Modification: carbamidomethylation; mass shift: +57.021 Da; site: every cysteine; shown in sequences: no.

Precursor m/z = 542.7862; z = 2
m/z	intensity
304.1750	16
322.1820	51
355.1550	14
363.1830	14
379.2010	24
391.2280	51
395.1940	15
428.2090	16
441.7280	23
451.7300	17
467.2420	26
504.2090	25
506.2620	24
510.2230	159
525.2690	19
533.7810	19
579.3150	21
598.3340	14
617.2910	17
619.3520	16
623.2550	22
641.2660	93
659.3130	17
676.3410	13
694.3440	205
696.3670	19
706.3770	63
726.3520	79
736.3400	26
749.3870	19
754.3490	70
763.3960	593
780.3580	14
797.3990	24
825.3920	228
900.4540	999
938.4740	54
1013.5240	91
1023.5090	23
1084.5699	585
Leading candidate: AIHGSIDMLK (confident)
Mods: none | Share of listed intensity explained: 81% | Organism: Periconia digitata | Order taken from the database: none
Annotated peaks:
304.1750	16	b3-H2O
322.1820	51	b3
355.1550	14	?
363.1830	14	?
379.2010	24	b4
391.2280	51	y3
395.1940	15	?
428.2090	16	?
441.7280	23	y8-H2O^2
451.7300	17	?
467.2420	26	?
504.2090	25	?
506.2620	24	y4
510.2230	159	?
525.2690	19	?
533.7810	19	p-H2O^2
579.3150	21	b6
598.3340	14	?
617.2910	17	?
619.3520	16	y5
623.2550	22	?
641.2660	93	?
659.3130	17	?
676.3410	13	b7-H2O
694.3440	205	b7
696.3670	19	?
706.3770	63	y6
726.3520	79	?
736.3400	26	?
749.3870	19	?
754.3490	70	?
763.3960	593	y7
780.3580	14	?
797.3990	24	?
825.3920	228	b8
900.4540	999	y8
938.4740	54	b9
1013.5240	91	y9
1023.5090	23	?
1084.5699	585	p

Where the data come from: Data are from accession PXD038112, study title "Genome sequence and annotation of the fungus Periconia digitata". Sample source (organism): Periconia digitata. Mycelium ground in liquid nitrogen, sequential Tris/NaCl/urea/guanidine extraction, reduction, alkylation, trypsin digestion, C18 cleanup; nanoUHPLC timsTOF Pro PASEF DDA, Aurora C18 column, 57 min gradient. Sample conditions: strain: Y3 (CNCM I-4278); material: mycelium. Enzymatic digestion was performed using trypsin. Analysis was carried out on timsTOF Pro.